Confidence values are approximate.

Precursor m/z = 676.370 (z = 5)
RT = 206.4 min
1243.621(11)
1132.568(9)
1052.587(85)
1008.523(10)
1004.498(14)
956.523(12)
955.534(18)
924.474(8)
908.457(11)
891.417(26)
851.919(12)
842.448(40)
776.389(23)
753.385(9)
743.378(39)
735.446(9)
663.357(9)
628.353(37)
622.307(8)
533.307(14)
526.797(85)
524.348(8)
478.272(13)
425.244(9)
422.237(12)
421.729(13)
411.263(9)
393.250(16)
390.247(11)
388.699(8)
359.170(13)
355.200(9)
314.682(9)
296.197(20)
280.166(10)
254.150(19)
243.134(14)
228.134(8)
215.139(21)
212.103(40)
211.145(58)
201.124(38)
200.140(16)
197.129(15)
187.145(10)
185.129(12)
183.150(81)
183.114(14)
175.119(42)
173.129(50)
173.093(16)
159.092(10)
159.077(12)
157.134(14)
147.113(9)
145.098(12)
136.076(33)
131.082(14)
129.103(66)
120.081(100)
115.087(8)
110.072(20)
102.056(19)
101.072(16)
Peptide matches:
* (+43.01)-KSKYKASITALEAKIAQLEEQLDNETKER (fairly confident, 85%)
Modified residues: carbamylation on the N-terminus | Elemental formula: C145H245N41O51 | Calculated mass: 3376.7838 Da | Intensity explained: 16% | Bonds covered: 8 of 28 | From protein: Myosin-9 (MYH9, P35579) | Protein's organism: Homo sapiens | Precursor neutral mass: 3376.814 Da
Peak identities: 175.119 y1, 136.076 imm Y, 891.417 y7, 776.389 y6, 102.056 imm E, 101.072 imm Q, 533.307 y4, 1004.498 y8, 851.919 y14++, 908.457 y15++, 1132.568 y9, 388.699 y6++, 622.307 y10-H2O++

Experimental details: Source organism: Homo sapiens. Conditions of this sample: material: peripheral blood mononuclear cells; treatment: untreated control; extract: nuclear proteins; method: Q Exactive LC-MS/MS. The experiment used HCD for fragmentation.